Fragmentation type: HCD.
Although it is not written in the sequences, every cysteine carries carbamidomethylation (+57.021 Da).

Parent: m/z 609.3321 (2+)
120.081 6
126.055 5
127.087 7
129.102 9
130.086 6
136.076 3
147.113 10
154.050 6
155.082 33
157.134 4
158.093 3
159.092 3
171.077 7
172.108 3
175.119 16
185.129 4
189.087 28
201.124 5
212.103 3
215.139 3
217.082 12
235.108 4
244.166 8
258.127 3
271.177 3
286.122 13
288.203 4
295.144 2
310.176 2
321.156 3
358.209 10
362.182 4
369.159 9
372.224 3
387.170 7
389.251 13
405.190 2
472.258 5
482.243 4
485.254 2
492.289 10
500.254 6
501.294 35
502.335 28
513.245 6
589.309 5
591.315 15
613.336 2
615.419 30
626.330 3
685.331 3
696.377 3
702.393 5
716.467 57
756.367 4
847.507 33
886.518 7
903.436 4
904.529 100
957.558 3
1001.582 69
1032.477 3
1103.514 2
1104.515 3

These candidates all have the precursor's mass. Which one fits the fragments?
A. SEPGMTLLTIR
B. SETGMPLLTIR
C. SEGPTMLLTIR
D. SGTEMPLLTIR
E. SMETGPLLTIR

It's A: SEPGMTLLTIR.

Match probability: 99%
Ion assignments:
175.119,y1
288.203,y2
389.251,y3
502.335,y4
615.419,y5
716.467,y6
847.507,y7
904.529,y8
1001.582,y9
501.294,y9 2+
217.082,b2
158.093,y1-NH3
271.177,y2-NH3
372.224,y3-NH3
886.518,y8-H2O
492.289,y9-H2O 2+
189.087,a2
127.087,internal-PG-CO
155.082,internal-PG
215.139,internal-TL
286.122,internal-PGM
387.170,internal-PGMT
500.254,internal-PGMTL
613.336,internal-PGMTLL